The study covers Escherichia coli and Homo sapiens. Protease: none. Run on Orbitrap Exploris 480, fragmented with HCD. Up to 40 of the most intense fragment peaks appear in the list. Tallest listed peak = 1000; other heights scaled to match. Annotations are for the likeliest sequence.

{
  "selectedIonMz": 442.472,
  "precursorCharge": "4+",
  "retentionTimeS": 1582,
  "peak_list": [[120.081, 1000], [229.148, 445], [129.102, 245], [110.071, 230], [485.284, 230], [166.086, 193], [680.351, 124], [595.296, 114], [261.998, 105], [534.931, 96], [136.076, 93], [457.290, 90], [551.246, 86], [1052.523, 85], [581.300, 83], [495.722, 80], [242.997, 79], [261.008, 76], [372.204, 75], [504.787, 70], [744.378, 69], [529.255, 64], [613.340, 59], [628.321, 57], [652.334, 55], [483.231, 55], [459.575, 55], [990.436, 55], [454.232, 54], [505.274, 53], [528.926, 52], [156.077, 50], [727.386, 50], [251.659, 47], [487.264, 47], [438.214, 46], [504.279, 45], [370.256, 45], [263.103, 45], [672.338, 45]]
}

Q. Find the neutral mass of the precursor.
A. Computed: 1765.859 Da. Method: (m/z − 1.00728) × 4.

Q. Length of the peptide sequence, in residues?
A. Number of residues: 17.

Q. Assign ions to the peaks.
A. immonium H 110.071 | immonium F 120.081 | y1 166.086 | y2-NH3 263.103 | b4 372.204 | p-NH3++++ 438.214 | a5 457.290 | b5 485.284 | b12++ 595.296 | b6 613.340 | b14++ 680.351 | b8 727.386 | b15++ 744.378 | b11 1052.523

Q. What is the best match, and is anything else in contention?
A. SGRAIQGGTSHHLGQNF
Assignment confidence: very high

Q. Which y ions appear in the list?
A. y1.

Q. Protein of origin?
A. Bifunctional glutamate/proline--tRNA ligase (EPRS1, P07814, Homo sapiens), residues 1232 to 1248.